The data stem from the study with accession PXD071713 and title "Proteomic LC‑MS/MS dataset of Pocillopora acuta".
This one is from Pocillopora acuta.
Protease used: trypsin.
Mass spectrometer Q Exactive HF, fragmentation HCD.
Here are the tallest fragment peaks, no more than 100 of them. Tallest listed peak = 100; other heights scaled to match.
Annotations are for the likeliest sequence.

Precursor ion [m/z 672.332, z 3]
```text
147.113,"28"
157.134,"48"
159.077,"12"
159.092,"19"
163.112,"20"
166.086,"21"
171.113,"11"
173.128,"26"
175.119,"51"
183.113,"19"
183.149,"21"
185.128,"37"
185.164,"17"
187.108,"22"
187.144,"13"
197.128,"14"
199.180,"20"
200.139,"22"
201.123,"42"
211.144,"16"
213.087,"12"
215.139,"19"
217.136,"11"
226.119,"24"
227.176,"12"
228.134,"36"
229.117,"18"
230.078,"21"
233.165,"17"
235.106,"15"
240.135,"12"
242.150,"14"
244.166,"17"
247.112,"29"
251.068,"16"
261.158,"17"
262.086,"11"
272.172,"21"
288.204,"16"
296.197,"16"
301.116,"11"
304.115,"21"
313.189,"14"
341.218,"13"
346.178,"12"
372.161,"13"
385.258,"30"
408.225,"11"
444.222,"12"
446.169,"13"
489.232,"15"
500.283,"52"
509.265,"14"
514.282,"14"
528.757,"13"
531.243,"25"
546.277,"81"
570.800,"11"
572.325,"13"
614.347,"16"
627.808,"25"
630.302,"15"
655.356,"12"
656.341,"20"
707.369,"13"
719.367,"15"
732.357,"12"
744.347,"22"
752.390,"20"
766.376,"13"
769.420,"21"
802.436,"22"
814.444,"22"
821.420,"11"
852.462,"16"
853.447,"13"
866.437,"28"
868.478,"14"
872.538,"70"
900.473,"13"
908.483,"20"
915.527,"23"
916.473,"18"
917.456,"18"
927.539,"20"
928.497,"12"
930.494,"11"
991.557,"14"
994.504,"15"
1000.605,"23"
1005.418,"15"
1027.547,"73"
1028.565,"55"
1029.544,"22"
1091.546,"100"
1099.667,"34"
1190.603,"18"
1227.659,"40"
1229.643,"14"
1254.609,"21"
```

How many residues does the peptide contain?
16 amino acid residues.

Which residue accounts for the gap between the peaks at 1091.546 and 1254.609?
That is a gap of 163.063, so it matches tyrosine (Y) (residue mass 163.063).

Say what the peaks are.
175.119 = y1; 288.204 = y2; 719.367 = y5; 866.437 = y6; 1091.546 = y8; 546.277 = y8^2; 1254.609 = y9; 627.808 = y9^2; 185.128 = b2; 802.436 = y6-64; 930.494 = y7-64; 489.232 = y7-17^2; 1027.547 = y8-64; 157.134 = a2; 301.116 = internal ADN

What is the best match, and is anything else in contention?
1. LADNFSLYPQFM(+15.99)FHLR [almost certain, 99%]

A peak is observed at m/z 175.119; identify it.
It is y1 at m/z 175.119: the last residue (R), charge 1+.

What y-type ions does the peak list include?
y1, y2, y5, y6, y8 and y9.

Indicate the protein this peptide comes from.
Protein transport protein SEC23 (pdam_00015189, A0A3M6U474, Pocillopora damicornis), residues 647 to 662 (shared; other genes: 1).

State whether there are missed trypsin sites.
Zero missed sites.